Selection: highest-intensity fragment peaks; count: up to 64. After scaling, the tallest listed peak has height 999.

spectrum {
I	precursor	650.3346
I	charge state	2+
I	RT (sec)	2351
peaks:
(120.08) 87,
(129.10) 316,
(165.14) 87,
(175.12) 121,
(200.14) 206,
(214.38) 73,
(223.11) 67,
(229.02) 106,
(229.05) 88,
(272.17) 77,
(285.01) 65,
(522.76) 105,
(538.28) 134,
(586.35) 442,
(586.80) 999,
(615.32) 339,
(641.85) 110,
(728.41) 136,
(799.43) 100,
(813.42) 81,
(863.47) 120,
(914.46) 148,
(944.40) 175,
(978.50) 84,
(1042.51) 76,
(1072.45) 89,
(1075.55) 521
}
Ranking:
- VGTQDAISAANPR - 0.99
PTMs: none
Theoretical neutral mass: 1298.6579 Da
Source protein: Arf-GAP with GTPase, ANK repeat and PH domain-containing protein 3 (AGAP3, Q96P47)
Protein positions: 196-208
Species: Homo sapiens
Neutral mass: 1298.655 Da
Termini: one end was not made by the enzyme
Residues whose order the peaks leave open: V1-T3, Q4-D5, S8-A10
Explained peaks: y1 = 175.12 | y2 = 272.17 | y6 = 615.32 | y7 = 728.41 | y8 = 799.43 | y10 = 1042.51 | b10 = 914.46 | a2 = 129.10

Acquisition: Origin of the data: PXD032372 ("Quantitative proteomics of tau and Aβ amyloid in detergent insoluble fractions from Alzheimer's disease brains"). The specimen is from Homo sapiens. 1% sarkosyl extraction of frontal cortex, 100,000g pellet, trypsin or Lys-N digestion, stable isotope labelled standards, label-free LC-MS/MS on Orbitrap. The sample: material: frontal cortex; clinical group: Alzheimer's disease. Digestion enzyme: trypsin. Spectra were acquired by HCD fragmentation; the instrument was Orbitrap Eclipse.